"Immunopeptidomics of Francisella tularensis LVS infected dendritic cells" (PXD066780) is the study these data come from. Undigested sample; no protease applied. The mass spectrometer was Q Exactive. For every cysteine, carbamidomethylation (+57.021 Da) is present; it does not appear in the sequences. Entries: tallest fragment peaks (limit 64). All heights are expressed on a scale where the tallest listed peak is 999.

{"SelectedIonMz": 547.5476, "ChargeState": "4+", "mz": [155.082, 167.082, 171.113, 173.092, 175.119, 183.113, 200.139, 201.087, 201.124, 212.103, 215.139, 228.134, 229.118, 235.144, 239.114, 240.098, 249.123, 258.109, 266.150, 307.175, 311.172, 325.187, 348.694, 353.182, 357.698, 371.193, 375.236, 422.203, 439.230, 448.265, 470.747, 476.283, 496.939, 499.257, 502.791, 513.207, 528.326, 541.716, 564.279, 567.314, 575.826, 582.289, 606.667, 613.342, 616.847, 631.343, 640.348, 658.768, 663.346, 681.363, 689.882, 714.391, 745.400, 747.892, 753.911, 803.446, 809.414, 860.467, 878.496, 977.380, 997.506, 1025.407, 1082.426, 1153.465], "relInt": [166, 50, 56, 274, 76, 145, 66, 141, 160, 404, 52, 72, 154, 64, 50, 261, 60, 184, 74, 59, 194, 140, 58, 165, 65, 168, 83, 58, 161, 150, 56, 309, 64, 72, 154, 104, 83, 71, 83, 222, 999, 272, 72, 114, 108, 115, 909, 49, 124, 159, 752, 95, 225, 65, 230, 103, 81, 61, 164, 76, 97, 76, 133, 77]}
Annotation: 528.326 is y4 | 448.265 is y7++ | 575.826 is y10++ | 640.348 is y11++ | 689.882 is y12++ | 753.911 is y13++ | 803.446 is y14++ | 860.467 is y15++ | 258.109 is b2 | 371.193 is b3 | 582.289 is b5 | 681.363 is b6 | 809.414 is b7 | 878.496 is y7-NH3 | 567.314 is y10-NH3++ | 631.343 is y11-H2O++ | 745.400 is y13-NH3++ | 240.098 is b2-H2O | 353.182 is b3-H2O | 564.279 is b5-H2O | 663.346 is b6-H2O | 155.082 is internal GP | 200.139 is internal VQ-CO | 201.124 is internal VE-CO | 212.103 is internal PN | 228.134 is internal VQ | 229.118 is internal VE | 311.172 is internal PNV | 325.187 is internal LPN | 439.230 is internal PNVQ
Possible identities:
#1 EQLPNVQVEGPTPNRPRKQ | 99%
Mods: none | Molecular formula: C93H155N31O30 | Precursor error: +2.6 ppm | Matched intensity: 69% | Cleavages seen: 10 of 18 | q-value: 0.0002 | Protein: Cytokine receptor common subunit beta (Csf2rb, P26955) | Residues: 567-585 | Species: Mus musculus | Order not fixed by the main ion series: E1-Q2, G10-T12, P13-R15, P16-Q19